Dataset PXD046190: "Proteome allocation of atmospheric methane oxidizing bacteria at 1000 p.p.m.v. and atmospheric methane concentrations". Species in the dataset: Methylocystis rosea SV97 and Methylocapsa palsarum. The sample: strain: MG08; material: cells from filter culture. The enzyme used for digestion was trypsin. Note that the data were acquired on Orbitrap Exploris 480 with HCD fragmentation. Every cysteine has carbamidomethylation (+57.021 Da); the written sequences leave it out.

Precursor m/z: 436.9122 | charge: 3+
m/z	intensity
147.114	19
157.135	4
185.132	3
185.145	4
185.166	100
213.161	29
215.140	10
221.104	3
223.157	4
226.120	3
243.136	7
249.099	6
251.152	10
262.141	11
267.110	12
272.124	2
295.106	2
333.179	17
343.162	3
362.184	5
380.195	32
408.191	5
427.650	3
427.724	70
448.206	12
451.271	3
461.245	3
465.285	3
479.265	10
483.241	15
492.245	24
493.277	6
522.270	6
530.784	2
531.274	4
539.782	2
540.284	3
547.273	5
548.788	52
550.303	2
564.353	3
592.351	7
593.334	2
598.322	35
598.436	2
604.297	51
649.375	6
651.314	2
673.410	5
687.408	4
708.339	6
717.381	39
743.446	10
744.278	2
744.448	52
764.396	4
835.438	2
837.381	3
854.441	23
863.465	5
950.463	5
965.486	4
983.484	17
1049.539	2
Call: IVIEHLGVDADK, probability 99%
Mods: none
Chemical formula: C58H97N15O19
Precursor mass error: +4.8 ppm
Explained intensity: 85%
Taxon: Methylocapsa palsarum
Precursor neutral mass: 1307.715 Da
Residues the ladder does not order: none
Ion assignments: y1 147.114, y2 262.141, y3 333.179, y4 448.206, y5 547.273, y6 604.297, y7 717.381, y8 854.441, y8(2+) 427.724, y9 983.484, y9(2+) 492.245, y10(2+) 548.788, y11(2+) 598.322, b2 213.161, b5 592.351, y9-H2O(2+) 483.241, y10-H2O(2+) 539.782, b7-H2O 744.448, a2 185.166, a5 564.353, internal IE-CO 215.140, internal HL-CO 223.157, internal IE 243.136, internal EH-H2O 249.099, internal HL 251.152, internal EH 267.110, internal GVD 272.124, internal GVDA 343.162, internal IEH-H2O 362.184, internal IEH 380.195, internal VIEH 479.265, internal IEHL 493.277